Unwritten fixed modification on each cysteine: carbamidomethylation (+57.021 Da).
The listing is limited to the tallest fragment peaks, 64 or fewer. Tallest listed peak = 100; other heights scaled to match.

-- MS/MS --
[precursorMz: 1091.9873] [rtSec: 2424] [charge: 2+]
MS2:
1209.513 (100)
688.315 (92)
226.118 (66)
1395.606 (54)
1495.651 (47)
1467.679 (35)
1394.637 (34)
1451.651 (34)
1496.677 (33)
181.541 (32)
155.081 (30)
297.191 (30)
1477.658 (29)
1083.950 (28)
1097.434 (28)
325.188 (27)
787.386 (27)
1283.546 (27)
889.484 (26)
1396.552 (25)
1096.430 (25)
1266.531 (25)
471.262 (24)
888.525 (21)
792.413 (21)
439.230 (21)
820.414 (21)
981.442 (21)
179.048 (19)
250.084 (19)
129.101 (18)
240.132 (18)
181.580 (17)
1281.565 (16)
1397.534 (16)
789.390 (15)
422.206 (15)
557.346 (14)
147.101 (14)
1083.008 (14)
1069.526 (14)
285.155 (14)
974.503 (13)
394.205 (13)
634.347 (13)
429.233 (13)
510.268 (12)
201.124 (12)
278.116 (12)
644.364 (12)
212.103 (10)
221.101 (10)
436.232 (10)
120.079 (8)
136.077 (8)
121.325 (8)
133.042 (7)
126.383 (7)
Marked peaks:
- immonium C(cam), 133.042
- immonium Y, 136.077
- y1, 179.048
- int(PGA), 226.118
- y2, 250.084
- int(AVN), 285.155
- int(PGAV), 325.188
- int(PGAVN), 439.230
- b4, 471.262
- int(PGAVNA), 510.268
- y7, 688.315
- a6, 792.413
- b6, 820.414
- b9, 1209.513
- b10, 1266.531
- b11, 1394.637
- a12, 1467.679
- b12-H2O, 1477.658
- b12, 1495.651
Proposed sequence: INSRYWCNDGKTPGAVNAC (0.90)
Mass error: -3.8 ppm | Cleavages seen: 8 of 18 | Protein match: Lysozyme C (LYZ, P61626) | Location: 77-95 | Taxon: Homo sapiens

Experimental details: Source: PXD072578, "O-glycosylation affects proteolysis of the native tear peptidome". Origin (species): Homo sapiens. Experimental condition: material: tear fluid; extract: endogenous peptides (10 kDa filtrate). Measurement was carried out with no protease digestion. Instrument used: Orbitrap Eclipse. Fragmentation used: HCD.